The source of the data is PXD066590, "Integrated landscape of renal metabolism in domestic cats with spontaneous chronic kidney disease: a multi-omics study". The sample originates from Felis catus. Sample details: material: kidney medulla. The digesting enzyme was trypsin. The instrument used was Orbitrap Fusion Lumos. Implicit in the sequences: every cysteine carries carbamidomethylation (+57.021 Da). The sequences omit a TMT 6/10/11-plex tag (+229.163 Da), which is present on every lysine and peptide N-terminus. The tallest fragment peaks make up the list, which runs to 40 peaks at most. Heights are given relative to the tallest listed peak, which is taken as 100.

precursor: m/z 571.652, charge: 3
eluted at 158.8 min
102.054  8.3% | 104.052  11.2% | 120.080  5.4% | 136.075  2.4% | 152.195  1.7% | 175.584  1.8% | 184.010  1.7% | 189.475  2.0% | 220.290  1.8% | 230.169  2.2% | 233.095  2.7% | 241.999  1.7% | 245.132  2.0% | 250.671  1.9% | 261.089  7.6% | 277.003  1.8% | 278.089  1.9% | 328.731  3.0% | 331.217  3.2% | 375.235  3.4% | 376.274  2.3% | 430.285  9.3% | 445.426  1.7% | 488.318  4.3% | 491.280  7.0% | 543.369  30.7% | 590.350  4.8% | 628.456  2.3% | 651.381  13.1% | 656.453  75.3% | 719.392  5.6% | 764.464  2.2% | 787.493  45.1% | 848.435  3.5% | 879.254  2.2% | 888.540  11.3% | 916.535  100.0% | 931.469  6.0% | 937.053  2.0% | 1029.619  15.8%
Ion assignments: 651.38 (y5+); 102.05 (imm. E); 491.28 (b2+); 931.47 (b6-H2O+); 719.39 (b4+); 120.08 (imm. F); 590.35 (b3+); 488.32 (y4+); 848.44 (b5+); 375.24 (y3+); 136.08 (imm. Y); 764.46 (y6+); 230.17 (intact tag)
Call: NFVEETIYLLSR
How sure: 90%
Mods: only the fixed ones | Chemical formula: C76[13C]4H126N17[15N]O23 | Bond coverage: 8 of 11 | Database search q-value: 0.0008 | Source protein: Vacuolar protein sorting-associated protein 41 homolog (VPS41, A0ABI7X4H2) | Location: 694-705 | Taxon: Felis catus | Neutral mass: 1711.934 Da | Order taken from the database: N1-F2, L10-R12